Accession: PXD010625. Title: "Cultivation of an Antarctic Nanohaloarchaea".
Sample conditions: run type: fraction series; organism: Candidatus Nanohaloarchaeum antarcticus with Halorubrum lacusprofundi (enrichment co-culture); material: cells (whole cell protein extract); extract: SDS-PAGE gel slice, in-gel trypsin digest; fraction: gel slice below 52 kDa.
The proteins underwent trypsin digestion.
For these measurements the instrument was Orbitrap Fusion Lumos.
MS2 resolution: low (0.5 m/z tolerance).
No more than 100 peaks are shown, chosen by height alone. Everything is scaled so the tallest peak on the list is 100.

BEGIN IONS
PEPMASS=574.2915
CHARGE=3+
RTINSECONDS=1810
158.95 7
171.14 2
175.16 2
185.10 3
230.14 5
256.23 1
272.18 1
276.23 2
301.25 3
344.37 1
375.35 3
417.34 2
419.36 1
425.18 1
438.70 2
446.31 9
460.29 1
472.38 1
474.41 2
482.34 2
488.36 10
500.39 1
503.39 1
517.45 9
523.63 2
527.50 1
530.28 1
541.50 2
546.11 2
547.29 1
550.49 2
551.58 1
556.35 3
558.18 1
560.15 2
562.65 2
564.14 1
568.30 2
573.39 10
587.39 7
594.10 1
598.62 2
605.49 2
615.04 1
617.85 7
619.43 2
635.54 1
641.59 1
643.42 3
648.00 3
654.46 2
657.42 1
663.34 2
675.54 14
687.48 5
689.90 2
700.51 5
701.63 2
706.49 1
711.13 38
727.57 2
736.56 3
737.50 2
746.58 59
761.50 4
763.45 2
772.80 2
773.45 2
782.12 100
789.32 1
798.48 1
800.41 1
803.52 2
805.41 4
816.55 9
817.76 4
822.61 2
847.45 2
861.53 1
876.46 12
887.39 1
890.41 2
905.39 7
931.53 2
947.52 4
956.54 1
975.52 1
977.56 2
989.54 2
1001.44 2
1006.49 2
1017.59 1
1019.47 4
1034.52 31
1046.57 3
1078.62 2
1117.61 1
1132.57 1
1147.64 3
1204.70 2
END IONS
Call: SAAAADRFDEIGAAVTR
ID confidence: 99%
Modifications: none; Molecular formula: C72H117N23O26; Explained intensity: 62%
Assigned peaks:
- 375.35: y3
- 446.31: y4
- 517.45: y5
- 687.48: y7
- 816.55: y8
- 931.53: y9
- 617.85: y11^2
- 675.54: y12^2
- 711.13: y13^2
- 746.58: y14^2
- 782.12: y15^2
- 230.14: b3
- 301.25: b4
- 643.42: b7
- 905.39: b9
- 1034.52: b10
- 1147.64: b11
- 556.35: y6-18